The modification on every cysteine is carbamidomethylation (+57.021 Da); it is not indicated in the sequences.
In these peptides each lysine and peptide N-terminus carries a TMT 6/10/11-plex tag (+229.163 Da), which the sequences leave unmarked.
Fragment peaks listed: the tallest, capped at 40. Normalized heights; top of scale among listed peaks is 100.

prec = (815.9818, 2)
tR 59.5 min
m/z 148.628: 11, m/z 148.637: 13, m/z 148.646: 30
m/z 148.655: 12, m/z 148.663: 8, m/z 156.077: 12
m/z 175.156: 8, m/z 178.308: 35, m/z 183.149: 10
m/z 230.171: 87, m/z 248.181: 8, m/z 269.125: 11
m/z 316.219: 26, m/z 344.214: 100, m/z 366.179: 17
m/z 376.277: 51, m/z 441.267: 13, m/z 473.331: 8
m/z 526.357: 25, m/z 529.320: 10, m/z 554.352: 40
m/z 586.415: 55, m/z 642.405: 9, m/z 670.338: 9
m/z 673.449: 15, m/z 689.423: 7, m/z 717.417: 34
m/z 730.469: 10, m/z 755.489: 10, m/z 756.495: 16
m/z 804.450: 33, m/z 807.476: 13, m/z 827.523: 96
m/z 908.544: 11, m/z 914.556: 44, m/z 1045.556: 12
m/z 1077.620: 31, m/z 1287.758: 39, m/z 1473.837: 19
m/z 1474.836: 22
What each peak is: {"376.277": "y1 +K", "586.415": "y3 +PI", "673.449": "y4 +S", "730.469": "y5 +G", "827.523": "y6 +P", "914.556": "y7 +S", "1077.620": "y8 +Y", "1287.758": "y10 +PI", "344.214": "b1 +N", "441.267": "b2 +P", "554.352": "b3 +I", "717.417": "b4 +Y", "804.450": "b5 +S", "1045.556": "b8 +PGS", "316.219": "a1", "526.357": "a3", "689.423": "a4", "807.476": "precursor-NH3++", "230.171": "tag ion"}
Match: NPIYSPGSPIK [secure]
Elemental formula: C70[13C]8H125N15[15N]2O20
Error: -0.3 ppm
Matched intensity: 72%
Bonds covered: 9 of 10
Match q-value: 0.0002
Protein: Trafficking protein particle complex subunit (At1g51160, A0A384KVJ5)
Taxon: Arabidopsis thaliana

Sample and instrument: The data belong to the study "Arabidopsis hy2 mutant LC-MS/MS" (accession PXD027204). Sampled organism(s): Arabidopsis thaliana. Proteins were proteolysed with trypsin. Fragmentation: HCD; instrument: Orbitrap Fusion Lumos.